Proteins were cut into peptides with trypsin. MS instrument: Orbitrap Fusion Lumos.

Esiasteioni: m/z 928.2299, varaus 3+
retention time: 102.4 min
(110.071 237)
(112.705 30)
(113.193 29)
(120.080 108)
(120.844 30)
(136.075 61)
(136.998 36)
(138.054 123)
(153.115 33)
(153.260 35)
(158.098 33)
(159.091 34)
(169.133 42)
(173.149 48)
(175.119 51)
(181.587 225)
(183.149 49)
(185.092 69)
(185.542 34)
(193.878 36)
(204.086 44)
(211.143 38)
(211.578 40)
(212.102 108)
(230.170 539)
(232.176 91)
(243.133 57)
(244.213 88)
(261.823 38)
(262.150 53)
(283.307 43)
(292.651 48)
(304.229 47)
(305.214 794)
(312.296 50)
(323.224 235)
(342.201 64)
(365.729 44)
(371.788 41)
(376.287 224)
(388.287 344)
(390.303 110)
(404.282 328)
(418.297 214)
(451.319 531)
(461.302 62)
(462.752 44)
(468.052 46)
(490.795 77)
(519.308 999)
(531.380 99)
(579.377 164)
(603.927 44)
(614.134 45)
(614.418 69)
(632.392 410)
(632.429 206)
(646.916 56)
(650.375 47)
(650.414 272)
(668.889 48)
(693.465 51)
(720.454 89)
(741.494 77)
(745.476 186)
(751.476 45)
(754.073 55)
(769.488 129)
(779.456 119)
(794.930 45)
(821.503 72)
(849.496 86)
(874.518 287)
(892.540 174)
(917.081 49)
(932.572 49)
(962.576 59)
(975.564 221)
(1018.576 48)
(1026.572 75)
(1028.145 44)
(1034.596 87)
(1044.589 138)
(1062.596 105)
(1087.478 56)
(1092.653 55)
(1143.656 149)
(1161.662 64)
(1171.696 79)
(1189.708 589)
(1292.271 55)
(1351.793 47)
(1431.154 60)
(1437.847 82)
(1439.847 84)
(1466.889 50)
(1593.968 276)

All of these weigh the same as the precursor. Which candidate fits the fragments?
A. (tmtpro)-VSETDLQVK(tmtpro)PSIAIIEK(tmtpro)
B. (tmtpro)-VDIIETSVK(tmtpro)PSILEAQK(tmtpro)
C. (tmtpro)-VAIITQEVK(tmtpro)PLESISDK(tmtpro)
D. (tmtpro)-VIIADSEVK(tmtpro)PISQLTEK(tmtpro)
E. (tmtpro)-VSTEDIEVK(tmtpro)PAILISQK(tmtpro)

B = (tmtpro)-VDIIETSVK(tmtpro)PSILEAQK(tmtpro).

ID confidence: 0.99
Annotation: 185.092: internal PS, 243.133: internal IE, 305.214: whole tag, 342.201: internal DII, 376.287: a1, 404.282: b1, 451.319: y1, 519.308: b2, 579.377: y2, 632.392: b3, 650.414: y3, 720.454: internal TSVK(tmtpro), 745.476: b4, 779.456: y4, 874.518: b5, 892.540: y5, 975.564: b6, 1034.596: a7, 1044.589: b7-H2O, 1062.596: b7, 1092.653: y7, 1143.656: b8-H2O, 1161.662: b8, 1171.696: y8-H2O, 1189.708: y8, 1593.968: b9